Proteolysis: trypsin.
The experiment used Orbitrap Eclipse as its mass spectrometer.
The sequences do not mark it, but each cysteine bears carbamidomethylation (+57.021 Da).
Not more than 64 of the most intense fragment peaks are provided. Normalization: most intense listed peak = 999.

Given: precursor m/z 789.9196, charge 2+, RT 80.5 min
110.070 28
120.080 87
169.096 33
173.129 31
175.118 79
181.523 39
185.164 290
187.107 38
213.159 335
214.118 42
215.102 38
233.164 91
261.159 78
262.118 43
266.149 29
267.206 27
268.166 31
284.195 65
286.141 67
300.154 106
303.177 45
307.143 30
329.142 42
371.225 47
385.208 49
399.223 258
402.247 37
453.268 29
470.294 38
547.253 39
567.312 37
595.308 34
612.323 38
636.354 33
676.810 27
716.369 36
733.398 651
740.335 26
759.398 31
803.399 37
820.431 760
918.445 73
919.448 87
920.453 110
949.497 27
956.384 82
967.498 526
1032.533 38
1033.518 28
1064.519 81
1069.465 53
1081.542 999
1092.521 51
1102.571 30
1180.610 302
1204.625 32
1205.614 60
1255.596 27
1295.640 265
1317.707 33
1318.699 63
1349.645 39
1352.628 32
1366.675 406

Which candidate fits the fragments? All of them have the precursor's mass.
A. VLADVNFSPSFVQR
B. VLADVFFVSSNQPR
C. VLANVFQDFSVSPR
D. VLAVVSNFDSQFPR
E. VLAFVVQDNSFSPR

The peptide is VLADVNFSPSFVQR (A).

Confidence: 99%
Identified fragments: 1081.542 y_9 | 820.431 y_7 | 733.398 y_6 | 967.498 y_8 | 1366.675 y_12 | 213.159 b_2 | 1180.610 y_10 | 185.164 a_2 | 1295.640 y_11 | 399.223 b_4 | 300.154 internal LAD | 120.080 imm. F | 1064.519 y_9-NH3 | 175.118 y_1 | 286.141 internal ADV | 284.195 b_3 | 371.225 a_4 | 303.177 y_2 | 262.118 internal NF | 214.118 internal VN | 1349.645 y_12-NH3 | 215.102 internal DV | 187.107 internal DV-CO | 402.247 y_3 | 803.399 y_7-NH3 | 716.369 y_6-NH3 | 595.308 b_6-NH3 | 636.354 y_5 | 759.398 b_7 | 949.497 y_8-H2O